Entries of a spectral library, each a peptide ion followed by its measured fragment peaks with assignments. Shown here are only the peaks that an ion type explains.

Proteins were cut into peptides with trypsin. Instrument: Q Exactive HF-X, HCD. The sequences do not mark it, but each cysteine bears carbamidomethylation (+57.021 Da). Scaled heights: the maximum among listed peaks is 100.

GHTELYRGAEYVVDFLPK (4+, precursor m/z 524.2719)
#1 147.1126 14 y_1
#2 195.0876 45 b_2
#3 226.1538 13 y_2-18
#4 227.1384 20 y_2-17
#5 244.1656 100 y_2
#6 296.1345 13 b_3
#7 362.1712 20 int(VDF)
#8 493.2473 12 b_9(2+)
#9 504.3193 19 y_4
#10 548.7614 26 b_10-18(2+)
#11 557.7669 75 b_10(2+)
#12 619.3462 51 y_5
#13 630.2940 21 b_11-18(2+)
#14 639.2983 47 b_11(2+)
#15 718.4120 45 y_6
#16 1114.5300 32 b_10
#17 1277.5779 13 b_11
Conf.: confident, 99%